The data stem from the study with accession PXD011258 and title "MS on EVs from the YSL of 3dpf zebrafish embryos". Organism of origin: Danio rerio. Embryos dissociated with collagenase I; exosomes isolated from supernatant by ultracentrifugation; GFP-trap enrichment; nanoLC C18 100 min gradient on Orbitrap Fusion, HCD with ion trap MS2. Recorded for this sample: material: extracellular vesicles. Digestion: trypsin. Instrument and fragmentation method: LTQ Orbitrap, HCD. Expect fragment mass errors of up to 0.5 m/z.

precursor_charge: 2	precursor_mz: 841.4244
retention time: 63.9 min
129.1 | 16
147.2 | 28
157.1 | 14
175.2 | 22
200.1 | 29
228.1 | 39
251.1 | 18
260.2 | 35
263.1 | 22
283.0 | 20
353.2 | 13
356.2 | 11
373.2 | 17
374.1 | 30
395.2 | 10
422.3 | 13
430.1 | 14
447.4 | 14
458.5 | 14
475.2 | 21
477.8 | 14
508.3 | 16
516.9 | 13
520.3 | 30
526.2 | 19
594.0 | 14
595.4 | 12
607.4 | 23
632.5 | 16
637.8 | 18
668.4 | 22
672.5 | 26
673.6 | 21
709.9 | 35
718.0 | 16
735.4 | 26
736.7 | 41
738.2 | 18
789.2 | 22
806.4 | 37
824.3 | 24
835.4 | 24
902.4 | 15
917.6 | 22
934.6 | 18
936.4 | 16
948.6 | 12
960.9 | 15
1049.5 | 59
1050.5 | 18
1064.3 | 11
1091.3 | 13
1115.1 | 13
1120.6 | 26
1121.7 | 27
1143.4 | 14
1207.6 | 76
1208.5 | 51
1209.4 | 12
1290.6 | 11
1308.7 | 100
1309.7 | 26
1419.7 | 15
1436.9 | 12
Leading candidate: SSAQTSADQAQSFILK
Certainty: 99%
Runners-up: -
PTMs: none | Elemental formula: C71H116N20O27 | Theoretical neutral mass: 1680.8319 Da | Error: +1.4 ppm | Matched intensity: 54% | Backbone bonds with an ion: 14 of 15 | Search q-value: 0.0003 | Protein match: Cytoskeleton-associated protein 4 (ckap4, Q6NW47) | Residues: 290-305 | Protein's organism: Danio rerio | Order taken from the database: none
Fragment ions: {"y12": 1308.7, "y11": 1207.6, "y9": 1049.5, "y11+i": 1208.5, "b3-H2O": 228.1, "y7": 806.4, "y2": 260.2, "y13-H2O(2+)": 709.9, "b4": 374.1, "y4": 520.3, "y1": 147.2, "y6": 735.4, "y12+i": 1309.7, "y10": 1120.6, "y5": 607.4, "b2": 175.2, "b5": 475.2, "y9+i": 1050.5, "y8": 934.6, "y3": 373.2, "y1-H2O": 129.1, "y13-NH3": 1419.7, "b2-H2O": 157.1, "y13": 1436.9, "y12-H2O": 1290.6, "b4-H2O": 356.2}